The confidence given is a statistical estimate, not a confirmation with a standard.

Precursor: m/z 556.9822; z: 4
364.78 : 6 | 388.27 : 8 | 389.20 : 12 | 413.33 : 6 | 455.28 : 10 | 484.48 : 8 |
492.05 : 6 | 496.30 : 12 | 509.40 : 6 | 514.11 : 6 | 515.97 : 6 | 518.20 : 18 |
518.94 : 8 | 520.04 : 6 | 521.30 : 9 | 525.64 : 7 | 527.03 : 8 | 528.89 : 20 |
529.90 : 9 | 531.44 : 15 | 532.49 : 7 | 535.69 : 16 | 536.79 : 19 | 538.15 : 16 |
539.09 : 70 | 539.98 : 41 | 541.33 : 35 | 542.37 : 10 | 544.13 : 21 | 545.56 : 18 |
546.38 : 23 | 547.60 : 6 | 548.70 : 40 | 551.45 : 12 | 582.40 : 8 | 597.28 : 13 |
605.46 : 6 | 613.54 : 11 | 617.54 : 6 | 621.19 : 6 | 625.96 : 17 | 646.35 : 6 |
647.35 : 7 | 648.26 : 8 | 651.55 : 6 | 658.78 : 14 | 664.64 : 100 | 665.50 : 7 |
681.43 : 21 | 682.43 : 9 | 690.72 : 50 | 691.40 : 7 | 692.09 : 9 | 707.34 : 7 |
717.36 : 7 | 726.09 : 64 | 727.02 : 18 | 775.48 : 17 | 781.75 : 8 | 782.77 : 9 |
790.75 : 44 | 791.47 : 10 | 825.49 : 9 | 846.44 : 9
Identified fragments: 582.40 is y10^2+ | 625.96 is y11^2+ | 690.72 is y12^2+ | 726.09 is y13^2+ | 790.75 is y14^2+ | 664.64 is y18^3+ | 389.20 is b4 | 518.20 is b5 | 646.35 is b6 | 775.48 is b7 | 846.44 is b8
Suggested sequence: M[Oxidation]SPGEQEAESPHSQEEGDHK
Probability correct: 90%
Modified residues: oxidation on M1
Elemental formula: C88H133N27O39S
Calculated mass: 2223.8975 Da
Precursor error: +1.0 ppm
Cleavages seen: 8 of 19
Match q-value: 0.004
Protein match: Uncharacterized protein (SELMODRAFT_442807, D8RWB4)
Protein positions: 18-37
Precursor neutral mass: 2223.900 Da
Residues whose order the peaks leave open: M1-S2, P3-G4, P11-K20

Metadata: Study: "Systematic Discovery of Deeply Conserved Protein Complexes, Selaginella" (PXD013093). organism=Selaginella moellendorffii. The sample was digested using trypsin. Which instrument? Orbitrap Fusion Lumos. Fragment masses are of low resolution, good to about 0.5 m/z.